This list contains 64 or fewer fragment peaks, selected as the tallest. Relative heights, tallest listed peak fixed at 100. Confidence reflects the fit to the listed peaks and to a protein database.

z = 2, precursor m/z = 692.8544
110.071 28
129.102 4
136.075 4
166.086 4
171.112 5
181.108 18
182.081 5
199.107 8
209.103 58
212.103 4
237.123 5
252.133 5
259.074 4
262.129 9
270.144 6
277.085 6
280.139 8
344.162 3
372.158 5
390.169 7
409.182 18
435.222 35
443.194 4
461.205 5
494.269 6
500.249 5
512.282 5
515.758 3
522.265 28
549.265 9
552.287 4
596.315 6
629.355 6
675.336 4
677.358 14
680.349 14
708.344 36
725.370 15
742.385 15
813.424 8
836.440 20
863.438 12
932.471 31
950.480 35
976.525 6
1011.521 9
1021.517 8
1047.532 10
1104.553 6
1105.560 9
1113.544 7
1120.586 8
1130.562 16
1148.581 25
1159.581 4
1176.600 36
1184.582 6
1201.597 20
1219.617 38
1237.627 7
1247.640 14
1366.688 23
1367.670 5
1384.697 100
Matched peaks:
ion	m/z
y1	166.086
y2	237.123
y4	435.222
y5	549.265
y6	677.358
y7	863.438
y8	976.525
y9	1105.560
y10	1176.600
y11	1247.640
b2	209.103
b3	280.139
b4	409.182
b5	522.265
b6	708.344
b7	836.440
b8	950.480
b9	1047.532
b10	1148.581
b11	1219.617
y10-NH3	1159.581
b3-H2O	262.129
b8-H2O	932.471
b9-NH3++	515.758
b10-H2O	1130.562
b11-H2O	1201.597
a2	181.108
a5	494.269
a6	680.349
a10	1120.586
p	1384.697
PT-CO internal	171.112
PT internal	199.107
NP internal	212.103
PTA-H2O internal	252.133
PTA internal	270.144
AELW internal	500.249
imm H	110.071
Candidate sequences: {"HAAELWKNPTAF": "99%"}
Theoretical neutral mass: 1383.6935 Da
Error: +0.5 ppm
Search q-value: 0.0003

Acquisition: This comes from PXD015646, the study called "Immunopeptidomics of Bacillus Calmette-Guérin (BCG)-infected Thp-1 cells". Conditions of this sample: organism: Homo sapiens infected with Mycobacterium bovis BCG; strain: THP-1; material: macrophage-like cells (PMA-differentiated); treatment: infection with BCG-GFP; extract: HLA class I-bound peptides (W6/32 immunoprecipitation); fraction: pooled odd HPLC fractions. Data were acquired on peptides that had not been treated with a protease. The measurements were made on Orbitrap Fusion Lumos.